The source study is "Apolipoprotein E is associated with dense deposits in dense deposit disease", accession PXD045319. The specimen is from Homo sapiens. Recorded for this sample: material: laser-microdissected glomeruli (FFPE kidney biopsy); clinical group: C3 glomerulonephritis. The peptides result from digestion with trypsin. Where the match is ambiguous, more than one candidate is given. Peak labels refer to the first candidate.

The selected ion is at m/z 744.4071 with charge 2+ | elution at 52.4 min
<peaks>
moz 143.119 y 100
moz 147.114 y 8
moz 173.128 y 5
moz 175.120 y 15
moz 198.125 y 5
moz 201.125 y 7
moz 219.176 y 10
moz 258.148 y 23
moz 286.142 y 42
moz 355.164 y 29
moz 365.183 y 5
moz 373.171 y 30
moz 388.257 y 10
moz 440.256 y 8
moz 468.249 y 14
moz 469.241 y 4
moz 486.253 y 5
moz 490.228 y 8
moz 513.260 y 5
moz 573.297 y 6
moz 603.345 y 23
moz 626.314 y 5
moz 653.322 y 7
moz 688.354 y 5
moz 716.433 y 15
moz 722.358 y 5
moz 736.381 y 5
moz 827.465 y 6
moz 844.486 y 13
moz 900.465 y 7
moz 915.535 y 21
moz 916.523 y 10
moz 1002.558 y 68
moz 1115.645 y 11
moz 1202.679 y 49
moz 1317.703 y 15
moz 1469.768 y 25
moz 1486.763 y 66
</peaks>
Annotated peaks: 147.114 y1 | 388.257 y3 | 603.345 y5 | 716.433 y6 | 844.486 y7 | 915.535 y8 | 1002.558 y9 | 1115.645 y10 | 1202.679 y11 | 1317.703 y12 | 286.142 b2 | 373.171 b3 | 486.253 b4 | 573.297 b5 | 827.465 y7-NH3 | 355.164 b3-H2O | 468.249 b4-H2O | 626.314 b6-H2O | 143.119 a1 | 258.148 a2 | 173.128 int(SL-CO) | 201.125 int(SL)
Sequence: (+57.02)-IDSLSAQLSQLQK (probable, 85%)
PTMs: carbamidomethylation on the N-terminus; Share of listed intensity explained: 73%; Bond coverage: 10 of 12; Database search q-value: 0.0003; Protein's organism: Homo sapiens; Order not fixed by the main ion series: S9-Q10, L11-Q12